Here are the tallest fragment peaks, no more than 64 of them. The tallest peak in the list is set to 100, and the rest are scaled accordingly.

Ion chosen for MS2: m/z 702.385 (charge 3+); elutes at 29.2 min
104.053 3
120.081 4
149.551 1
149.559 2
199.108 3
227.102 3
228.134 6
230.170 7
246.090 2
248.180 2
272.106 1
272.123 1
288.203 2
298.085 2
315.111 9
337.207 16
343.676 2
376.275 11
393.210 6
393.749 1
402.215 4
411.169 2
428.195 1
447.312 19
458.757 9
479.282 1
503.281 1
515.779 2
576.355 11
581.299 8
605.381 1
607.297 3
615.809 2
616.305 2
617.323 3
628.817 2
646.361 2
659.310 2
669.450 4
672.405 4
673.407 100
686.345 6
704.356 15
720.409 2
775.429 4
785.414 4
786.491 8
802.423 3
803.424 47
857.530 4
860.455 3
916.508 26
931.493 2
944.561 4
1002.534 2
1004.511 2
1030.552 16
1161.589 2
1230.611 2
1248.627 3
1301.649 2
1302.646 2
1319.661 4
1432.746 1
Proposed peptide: [TMT6plex]-SWGGSVINMSALPEAK[TMT6plex] (secure, 99%)
Theoretical neutral mass: 2104.1393 Da
Intensity explained: 78%
Backbone bonds with an ion: 13 of 15
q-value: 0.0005
Protein's organism: Chaetomium thermophilum
Measured neutral mass: 2104.133 Da
Residues the ladder does not order: S1-W2
Fragment assignments: immonium M = 104.053 | int. PE-CO = 199.108 | int. PE = 227.102 | int. IN = 228.134 | whole tag = 230.170 | int. NM = 246.090 | y4(2+) = 337.207 | y1 = 376.275 | y5(2+) = 393.749 | y2 = 447.312 | b2 = 503.281 | y3 = 576.355 | b4 = 617.323 | y4 = 673.407 | b5-H2O = 686.345 | b5 = 704.356 | a6 = 775.429 | b6-H2O = 785.414 | y5 = 786.491 | b6 = 803.424 | y6 = 857.530 | b7 = 916.508 | y7 = 944.561 | b8 = 1030.552 | b9 = 1161.589 | b10-H2O = 1230.611 | b10 = 1248.627 | b11-H2O = 1301.649 | b11-NH3 = 1302.646 | b11 = 1319.661 | b12 = 1432.746

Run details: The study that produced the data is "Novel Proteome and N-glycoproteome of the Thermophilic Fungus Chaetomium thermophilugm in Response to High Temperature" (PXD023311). organism=Thermochaetoides thermophila. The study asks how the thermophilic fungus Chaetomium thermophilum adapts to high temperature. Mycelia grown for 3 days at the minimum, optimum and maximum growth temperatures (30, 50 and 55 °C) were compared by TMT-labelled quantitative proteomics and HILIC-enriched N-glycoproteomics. Experimental condition: strain: CGMCC 3.17990; material: mycelium; medium: CCM medium; time: 3 days growth; temperature: 30, 50 and 55 °C mixed in one TMT set; fraction: 16. The protease here was trypsin. For these measurements the instrument was Q Exactive Plus and fragmentation was done by HCD.